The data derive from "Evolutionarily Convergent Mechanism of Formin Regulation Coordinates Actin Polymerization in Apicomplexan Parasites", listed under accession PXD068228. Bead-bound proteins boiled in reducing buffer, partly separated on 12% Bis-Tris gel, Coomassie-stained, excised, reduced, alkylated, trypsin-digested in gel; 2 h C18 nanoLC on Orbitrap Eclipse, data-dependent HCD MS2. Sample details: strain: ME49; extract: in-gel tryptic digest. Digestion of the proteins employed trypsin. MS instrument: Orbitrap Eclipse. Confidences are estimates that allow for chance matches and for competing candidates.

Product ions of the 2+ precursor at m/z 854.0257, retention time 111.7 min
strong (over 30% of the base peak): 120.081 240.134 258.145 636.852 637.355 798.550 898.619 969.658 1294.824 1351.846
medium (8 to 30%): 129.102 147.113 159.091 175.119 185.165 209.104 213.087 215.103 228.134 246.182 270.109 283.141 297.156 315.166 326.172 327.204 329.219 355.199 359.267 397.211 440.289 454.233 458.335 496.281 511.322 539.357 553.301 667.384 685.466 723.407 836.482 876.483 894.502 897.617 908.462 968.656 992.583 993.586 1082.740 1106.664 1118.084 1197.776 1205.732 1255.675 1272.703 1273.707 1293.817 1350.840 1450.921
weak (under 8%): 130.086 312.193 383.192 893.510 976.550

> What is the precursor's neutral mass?
1706.037 Da, from (m/z − 1.00728) × 2.

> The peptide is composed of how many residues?
17 residues in total.

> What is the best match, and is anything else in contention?
GSIVGPDLAVLNLVLVK [99%]

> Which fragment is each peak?
129.102	y1-H2O+
130.086	y1-NH3+
147.113	y1+
240.134	b3-H2O+
246.182	y2+
258.145	b3+
270.109	int. GPD
326.172	int. PDL
327.204	int. VLN
359.267	y3+
383.192	int. GPDL
397.211	int. PDLA
440.289	int. VLNL
458.335	y4+
496.281	int. PDLAV
685.466	y6+
798.550	y7+
897.617	y8+
968.656	y9+
1293.817	y12+
1350.840	y13+

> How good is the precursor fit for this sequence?
theoretical_mz=854.0244; error=+1.5 ppm.

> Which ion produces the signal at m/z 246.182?
m/z 246.182 is assigned as y2+, that is, the last 2 residues (VK), charge 1+.